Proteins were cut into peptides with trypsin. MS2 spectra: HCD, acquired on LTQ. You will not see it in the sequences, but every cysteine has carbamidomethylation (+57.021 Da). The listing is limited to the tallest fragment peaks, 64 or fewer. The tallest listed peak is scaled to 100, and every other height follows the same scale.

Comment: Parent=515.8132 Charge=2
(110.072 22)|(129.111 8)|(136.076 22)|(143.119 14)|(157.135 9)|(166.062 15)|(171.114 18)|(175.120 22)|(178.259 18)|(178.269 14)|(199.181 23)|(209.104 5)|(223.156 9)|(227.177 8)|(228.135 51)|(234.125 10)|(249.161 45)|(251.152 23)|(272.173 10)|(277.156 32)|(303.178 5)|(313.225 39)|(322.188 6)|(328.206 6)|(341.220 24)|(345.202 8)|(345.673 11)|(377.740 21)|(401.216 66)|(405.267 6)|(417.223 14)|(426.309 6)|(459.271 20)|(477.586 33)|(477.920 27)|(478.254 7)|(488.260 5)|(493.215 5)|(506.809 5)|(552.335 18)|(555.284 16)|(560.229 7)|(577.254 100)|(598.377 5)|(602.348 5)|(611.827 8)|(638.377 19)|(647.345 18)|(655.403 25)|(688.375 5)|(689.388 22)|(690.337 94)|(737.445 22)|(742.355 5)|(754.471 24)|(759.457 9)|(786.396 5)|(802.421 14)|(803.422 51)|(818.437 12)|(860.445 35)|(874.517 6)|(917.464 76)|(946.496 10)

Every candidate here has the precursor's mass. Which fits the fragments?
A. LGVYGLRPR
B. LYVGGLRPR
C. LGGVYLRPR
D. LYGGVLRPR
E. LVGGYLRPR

B, that is, LYVGGLRPR. Matches among the b and y ions: 6 for A, 10 for B, 6 for C, 7 for D and 4 for E.

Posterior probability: 0.99
Annotation: 136.076 -> immonium Y, 175.120 -> y(1), 228.135 -> int. GGL, 249.161 -> a(2), 272.173 -> y(2), 277.156 -> b(2), 328.206 -> y(6)++, 377.740 -> y(7)++, 459.271 -> y(8)++, 506.809 -> precursor-H2O++, 598.377 -> y(5), 638.377 -> y(6)-NH3, 655.403 -> y(6), 737.445 -> y(7)-NH3, 754.471 -> y(7), 759.457 -> b(7)